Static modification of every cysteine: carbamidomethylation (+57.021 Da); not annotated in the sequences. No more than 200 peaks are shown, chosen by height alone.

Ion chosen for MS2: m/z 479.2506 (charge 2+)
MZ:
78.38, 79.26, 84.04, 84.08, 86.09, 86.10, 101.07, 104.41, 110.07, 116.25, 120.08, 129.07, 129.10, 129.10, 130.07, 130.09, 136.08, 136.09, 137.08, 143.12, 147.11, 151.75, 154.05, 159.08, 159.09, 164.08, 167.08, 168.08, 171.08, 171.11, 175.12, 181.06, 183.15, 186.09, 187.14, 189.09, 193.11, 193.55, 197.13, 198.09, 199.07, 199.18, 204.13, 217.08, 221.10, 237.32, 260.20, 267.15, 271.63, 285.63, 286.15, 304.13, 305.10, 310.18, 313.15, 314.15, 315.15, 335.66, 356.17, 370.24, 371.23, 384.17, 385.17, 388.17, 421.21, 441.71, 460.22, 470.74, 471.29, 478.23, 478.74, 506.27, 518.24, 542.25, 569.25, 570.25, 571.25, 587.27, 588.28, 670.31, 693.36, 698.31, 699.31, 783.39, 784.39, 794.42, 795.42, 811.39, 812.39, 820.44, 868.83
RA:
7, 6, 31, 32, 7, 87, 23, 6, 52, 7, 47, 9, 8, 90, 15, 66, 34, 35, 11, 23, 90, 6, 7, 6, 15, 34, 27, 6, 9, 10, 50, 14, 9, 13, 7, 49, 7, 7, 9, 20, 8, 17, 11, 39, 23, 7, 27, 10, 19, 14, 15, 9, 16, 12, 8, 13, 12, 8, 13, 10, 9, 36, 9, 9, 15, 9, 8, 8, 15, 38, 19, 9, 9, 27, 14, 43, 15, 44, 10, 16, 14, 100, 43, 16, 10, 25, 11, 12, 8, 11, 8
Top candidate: (+26)-HGYWQLK [0.80]
Neutral mass: 956.487 Da
Annotation: 84.04 = imm Q-NH3, 84.08 = imm K-NH3, 86.10 = imm L/I, 101.07 = imm Q, 110.07 = imm H, 129.10 = y1-H2O, 130.09 = y1-NH3, 136.08 = imm Y, 136.09 = a1, 147.11 = y1, 159.09 = imm W, 164.08 = b1, 193.11 = a2, 221.10 = b2, 260.20 = y2, 285.63 = b4²⁺, 315.15 = internal WQ, 356.17 = a3, 370.24 = y3-H2O, 371.23 = y3-NH3, 384.17 = b3, 385.17 = b3 iso1, 470.74 = parent-NH3²⁺, 542.25 = a4, 570.25 = b4, 571.25 = b4 iso1, 670.31 = a5, 698.31 = b5, 699.31 = b5 iso1, 783.39 = a6, 784.39 = a6 iso1, 794.42 = y6, 795.42 = y6 iso1, 811.39 = b6, 812.39 = b6 iso1

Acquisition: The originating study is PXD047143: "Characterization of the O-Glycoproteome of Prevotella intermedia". Taxon: Prevotella intermedia ATCC 25611 = DSM 20706. Sample conditions: strain: ATCC 25611. The digestion used trypsin. The measurements were made on Orbitrap Fusion Lumos.